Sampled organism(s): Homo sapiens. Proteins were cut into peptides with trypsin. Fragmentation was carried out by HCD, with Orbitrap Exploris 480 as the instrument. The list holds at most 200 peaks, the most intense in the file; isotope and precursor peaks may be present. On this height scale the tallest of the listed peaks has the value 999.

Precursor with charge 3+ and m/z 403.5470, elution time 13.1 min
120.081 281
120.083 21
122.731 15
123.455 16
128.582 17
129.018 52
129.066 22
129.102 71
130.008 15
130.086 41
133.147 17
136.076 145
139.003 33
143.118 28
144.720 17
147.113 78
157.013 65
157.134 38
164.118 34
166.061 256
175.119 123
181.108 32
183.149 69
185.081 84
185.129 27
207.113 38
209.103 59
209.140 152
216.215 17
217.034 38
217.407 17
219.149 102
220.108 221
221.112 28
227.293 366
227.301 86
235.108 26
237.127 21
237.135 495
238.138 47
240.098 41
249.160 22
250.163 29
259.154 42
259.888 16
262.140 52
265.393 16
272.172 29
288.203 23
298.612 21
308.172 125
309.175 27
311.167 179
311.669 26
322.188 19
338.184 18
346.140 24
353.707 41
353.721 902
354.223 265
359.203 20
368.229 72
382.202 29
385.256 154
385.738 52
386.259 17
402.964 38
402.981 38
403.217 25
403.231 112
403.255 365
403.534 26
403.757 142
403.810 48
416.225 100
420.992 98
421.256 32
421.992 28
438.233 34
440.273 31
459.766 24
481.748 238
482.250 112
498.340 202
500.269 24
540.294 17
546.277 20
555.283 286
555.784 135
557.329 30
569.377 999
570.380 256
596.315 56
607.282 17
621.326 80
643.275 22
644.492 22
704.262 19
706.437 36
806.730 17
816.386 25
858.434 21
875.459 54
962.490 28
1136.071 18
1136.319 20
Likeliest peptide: VFSSERLQDK
Reliability: very high, 99%
Elemental formula: C52H85N15O18 | Theoretical neutral mass: 1207.6197 Da | Error: -0.4 ppm | Matched intensity: 16% | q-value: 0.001 | Taxon: Homo sapiens | Observed mass: 1207.619 Da | Order not fixed by the main ion series: S4-Q8
Matched peaks: 147.113 [y1 +K], 262.140 [y2 +D], 875.459 [y7], 438.233 [y7^2], 962.490 [y8 +S], 481.748 [y8^2], 555.283 [y9^2 +F], 129.102 [y1-H2O], 130.086 [y1-NH3], 858.434 [y7-NH3], 546.277 [y9-H2O^2], 219.149 [a2], 120.081 [imm F], 482.250 [y8^2 M+1], 555.784 [y9^2 M+1]
Apparently also in the isolation window: VHAIPLR [z=2] - 175.119 [y1], 237.135 [b2], 288.203 [y2], 308.172 [b3], 385.256 [y3], 421.256 [b4], 498.340 [y4], 569.377 [y5], 706.437 [y6]